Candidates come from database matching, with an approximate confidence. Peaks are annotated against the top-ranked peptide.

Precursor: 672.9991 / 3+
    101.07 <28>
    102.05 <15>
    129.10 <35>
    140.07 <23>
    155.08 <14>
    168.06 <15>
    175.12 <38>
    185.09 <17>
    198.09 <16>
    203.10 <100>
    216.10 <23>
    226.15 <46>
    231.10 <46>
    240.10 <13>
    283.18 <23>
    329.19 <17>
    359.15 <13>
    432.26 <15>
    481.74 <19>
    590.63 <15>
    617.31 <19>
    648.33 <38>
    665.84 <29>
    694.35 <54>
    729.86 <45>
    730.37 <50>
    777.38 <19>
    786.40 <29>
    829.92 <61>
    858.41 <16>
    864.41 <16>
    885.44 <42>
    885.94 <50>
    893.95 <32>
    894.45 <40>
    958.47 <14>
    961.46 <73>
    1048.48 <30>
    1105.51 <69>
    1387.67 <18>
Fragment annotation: 101.07 -> Q immonium; 102.05 -> E immonium; 155.08 -> internal-GP; 175.12 -> y1; 185.09 -> internal-SP; 198.09 -> internal-QS-H2O; 203.10 -> a2; 216.10 -> internal-QS; 226.15 -> internal-PK; 231.10 -> b2; 283.18 -> internal-GPK; 359.15 -> b3; 432.26 -> y3; 617.31 -> y11²⁺; 648.33 -> y5; 665.84 -> y12²⁺; 694.35 -> y13²⁺; 729.86 -> y14²⁺; 730.37 -> y14²⁺+i; 777.38 -> y6; 786.40 -> y15²⁺; 829.92 -> y16²⁺; 864.41 -> y7; 885.44 -> y17-NH3²⁺; 885.94 -> y17-NH3²⁺+i; 893.95 -> y17²⁺; 894.45 -> y17²⁺+i; 958.47 -> y18²⁺; 961.46 -> y8; 1105.51 -> y10; 1387.67 -> y13
Matches:
1. TEQSLAGPKGSPSESEKER: very strong
Share of listed intensity explained: 86%
Neutral mass: 2015.975 Da

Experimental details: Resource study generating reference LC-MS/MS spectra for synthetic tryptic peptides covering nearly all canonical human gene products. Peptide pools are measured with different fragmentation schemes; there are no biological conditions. Recorded for this sample: run type: standard. Tandem mass spectra were obtained by HCD. Origin: chemical peptide synthesis.